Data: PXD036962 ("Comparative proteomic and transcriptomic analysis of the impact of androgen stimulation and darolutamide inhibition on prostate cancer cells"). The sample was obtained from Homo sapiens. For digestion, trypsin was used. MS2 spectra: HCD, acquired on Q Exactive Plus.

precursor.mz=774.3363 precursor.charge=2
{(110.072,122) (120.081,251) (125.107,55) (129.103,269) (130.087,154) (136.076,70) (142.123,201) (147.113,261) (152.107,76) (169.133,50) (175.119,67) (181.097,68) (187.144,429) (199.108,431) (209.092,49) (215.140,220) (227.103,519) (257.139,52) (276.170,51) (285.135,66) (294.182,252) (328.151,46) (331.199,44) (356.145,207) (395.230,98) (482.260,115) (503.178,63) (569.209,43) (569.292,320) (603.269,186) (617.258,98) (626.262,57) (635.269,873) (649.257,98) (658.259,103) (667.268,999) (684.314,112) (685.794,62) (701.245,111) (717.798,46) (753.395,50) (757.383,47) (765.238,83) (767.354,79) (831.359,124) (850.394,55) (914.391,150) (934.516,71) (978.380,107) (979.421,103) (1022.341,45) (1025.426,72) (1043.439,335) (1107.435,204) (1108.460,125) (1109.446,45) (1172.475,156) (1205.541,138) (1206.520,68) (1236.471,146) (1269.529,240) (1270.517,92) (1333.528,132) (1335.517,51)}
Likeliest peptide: LTPEEM(+15.99)M(+15.99)DSSTFK - 99%
PTMs: oxidation on M6 and oxidation on M7
Chemical formula: C64H102N14O26S2
Monoisotopic mass: 1546.6531 Da
Explained intensity: 77%
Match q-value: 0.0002
Protein match: Nipped-B-like protein (NIPBL, Q6KC79)
Organism: Homo sapiens
Precursor neutral mass: 1546.658 Da
Peak labels:
mz,ion
147.113,y1
294.182,y2
395.230,y3
482.260,y4
569.292,y5
684.314,y6
831.359,y7
978.380,y8
1107.435,y9
1236.471,y10
1333.528,y11
667.268,y11^2+
717.798,y12^2+
215.140,b2
129.103,y1-H2O
130.087,y1-NH3
276.170,y2-H2O
767.354,y7-CH4SO
914.391,y8-CH4SO
1043.439,y9-CH4SO
1172.475,y10-CH4SO
1269.529,y11-CH4SO
635.269,y11-CH4SO^2+
658.259,y11-H2O^2+
685.794,y12-CH4SO^2+
187.144,a2
181.097,int TP-H2O
199.108,int TP
209.092,int PE-H2O
227.103,int PE
328.151,int TPE
356.145,int PEE
503.178,int PEEM(+15.99)
765.238,int PEEM(+15.99)M(+15.99)D
120.081,immonium F